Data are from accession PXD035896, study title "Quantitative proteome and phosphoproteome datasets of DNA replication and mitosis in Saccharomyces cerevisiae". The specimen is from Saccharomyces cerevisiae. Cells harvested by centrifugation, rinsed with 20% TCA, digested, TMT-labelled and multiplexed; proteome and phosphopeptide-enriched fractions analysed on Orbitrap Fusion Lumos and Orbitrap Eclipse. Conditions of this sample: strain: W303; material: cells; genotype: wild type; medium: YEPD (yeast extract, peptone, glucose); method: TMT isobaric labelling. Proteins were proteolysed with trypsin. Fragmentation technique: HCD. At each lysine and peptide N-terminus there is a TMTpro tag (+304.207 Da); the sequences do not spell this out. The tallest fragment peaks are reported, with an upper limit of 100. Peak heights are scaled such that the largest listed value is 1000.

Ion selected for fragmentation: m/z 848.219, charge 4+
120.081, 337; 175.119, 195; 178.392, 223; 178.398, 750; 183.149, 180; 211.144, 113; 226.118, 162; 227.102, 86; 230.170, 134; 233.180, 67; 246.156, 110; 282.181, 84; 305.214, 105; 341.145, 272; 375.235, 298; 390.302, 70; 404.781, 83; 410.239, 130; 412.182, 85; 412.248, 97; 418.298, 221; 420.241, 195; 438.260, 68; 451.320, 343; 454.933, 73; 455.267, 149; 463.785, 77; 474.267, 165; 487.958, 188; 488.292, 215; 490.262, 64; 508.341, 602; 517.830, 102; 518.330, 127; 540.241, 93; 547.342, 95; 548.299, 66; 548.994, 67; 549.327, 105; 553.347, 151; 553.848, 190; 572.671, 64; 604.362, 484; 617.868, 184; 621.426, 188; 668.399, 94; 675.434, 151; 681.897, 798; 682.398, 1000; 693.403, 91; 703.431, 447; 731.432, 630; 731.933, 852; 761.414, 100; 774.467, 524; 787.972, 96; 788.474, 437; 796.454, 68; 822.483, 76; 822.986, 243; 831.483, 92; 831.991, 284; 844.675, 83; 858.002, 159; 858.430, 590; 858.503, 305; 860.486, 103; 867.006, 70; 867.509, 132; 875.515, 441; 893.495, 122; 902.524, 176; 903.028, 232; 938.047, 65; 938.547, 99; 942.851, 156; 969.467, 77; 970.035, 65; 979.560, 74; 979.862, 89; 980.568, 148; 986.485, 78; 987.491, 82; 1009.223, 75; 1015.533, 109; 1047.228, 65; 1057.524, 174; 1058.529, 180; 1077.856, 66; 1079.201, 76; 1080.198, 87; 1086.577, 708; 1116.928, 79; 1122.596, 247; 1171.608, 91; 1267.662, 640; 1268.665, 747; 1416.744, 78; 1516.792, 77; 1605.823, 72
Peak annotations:
175.119	y1+ +R
246.156	y2+ +A
474.267	y4+ +VE
858.430	y8+
986.485	y9+ +Q
1057.524	y10+ +A
1267.662	y12+ +PI
404.781	b2++ +KA
517.830	b4++ +PE
553.347	b5++ +A
617.868	b6++ +E
681.897	b7++ +Q
731.432	b8++ +V
787.972	b9++ +L
831.483	b10++ +S
867.006	b11++ +A
902.524	b12++ +A
938.047	b13++ +A
969.467	y9-NH3+
822.483	b10-H2O++
858.002	b11-H2O++
979.560	b14-H2O++
282.181	internal PIA
410.239	internal PIAQ
120.081	imm. F
305.214	whole tag
518.330	b4++ iso1
553.848	b5++ iso1
682.398	b7++ iso1
731.933	b8++ iso1
858.503	b11-H2O++ iso1
867.509	b11++ iso1
903.028	b12++ iso1
938.547	b13++ iso1
987.491	y9+ iso1
1058.529	y10+ iso1
1268.665	y12+ iso1
Putative peptide: KAPEAEQVLSAAATFPIAQPATDVEAR [0.99]
Modified residues: only the fixed ones; Monoisotopic mass: 3388.8488 Da; Share of listed intensity explained: 45%; Precursor neutral mass: 3388.847 Da; Residues the ladder does not order: K1-A2, P3-E4, T14-F15, P16-I17, P20-D23, V24-E25